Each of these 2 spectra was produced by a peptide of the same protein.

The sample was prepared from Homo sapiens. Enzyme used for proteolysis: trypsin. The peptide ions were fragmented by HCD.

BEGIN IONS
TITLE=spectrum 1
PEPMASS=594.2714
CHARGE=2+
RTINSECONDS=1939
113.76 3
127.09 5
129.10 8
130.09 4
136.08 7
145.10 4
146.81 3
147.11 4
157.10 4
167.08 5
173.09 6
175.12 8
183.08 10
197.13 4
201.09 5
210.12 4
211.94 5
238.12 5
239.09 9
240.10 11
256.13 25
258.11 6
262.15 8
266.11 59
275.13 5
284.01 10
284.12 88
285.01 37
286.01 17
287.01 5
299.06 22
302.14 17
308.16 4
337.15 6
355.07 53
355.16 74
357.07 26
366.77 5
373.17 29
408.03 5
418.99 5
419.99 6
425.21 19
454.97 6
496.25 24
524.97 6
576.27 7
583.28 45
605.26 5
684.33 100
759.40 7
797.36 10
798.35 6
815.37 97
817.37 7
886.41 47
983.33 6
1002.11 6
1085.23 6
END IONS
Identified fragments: y1 = 175.12; y2 = 262.15; y3 = 425.21; y4 = 496.25; y5 = 583.28; y6 = 684.33; y7 = 815.37; y8 = 886.41; b2 = 201.09; b3 = 302.14; b4 = 373.17; b6 = 605.26; y7-H2O = 797.36; b2-H2O = 183.08; b3-H2O = 284.12; b4-H2O = 355.16; a2 = 173.09; imm. Y = 136.08
Likeliest peptide: (+42.01)-GTTAMTSAYSR (confidence 99%)

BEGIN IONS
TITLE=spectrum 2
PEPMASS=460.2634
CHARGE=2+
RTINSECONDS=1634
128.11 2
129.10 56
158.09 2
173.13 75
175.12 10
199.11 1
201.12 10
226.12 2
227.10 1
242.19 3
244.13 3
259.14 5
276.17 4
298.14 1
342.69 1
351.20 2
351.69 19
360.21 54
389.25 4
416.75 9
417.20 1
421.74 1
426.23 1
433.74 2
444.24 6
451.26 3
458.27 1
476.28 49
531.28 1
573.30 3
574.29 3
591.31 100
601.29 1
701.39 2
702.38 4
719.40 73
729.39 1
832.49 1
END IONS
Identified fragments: y1 = 175.12; y2 = 276.17; y3 = 389.25; y4 = 476.28; y5 = 591.31; y6 = 719.40; y6++ = 360.21; y7 = 832.49; y7++ = 416.75; b2 = 201.12; b4 = 444.24; b5 = 531.28; y1-NH3 = 158.09; y2-NH3 = 259.14; y4-H2O = 458.27; y5-H2O = 573.30; y5-NH3 = 574.29; y6-H2O = 701.39; y6-NH3 = 702.38; y6-H2O++ = 351.20; y6-NH3++ = 351.69; b4-H2O = 426.23; a2 = 173.13; prec-H2O++ = 451.26; internal LK = 242.19; internal KD = 244.13; internal DSLT = 417.20
Likeliest peptide: SLKDSLTR (confidence 99%)

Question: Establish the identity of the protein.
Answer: Melanoma-associated antigen B4 (MAGEB4, O15481).

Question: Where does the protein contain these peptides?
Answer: SLKDSLTR (104-111), GTTAMTSAYSR (326-336).

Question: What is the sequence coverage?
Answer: Of 346 residues, they cover 19 (5%).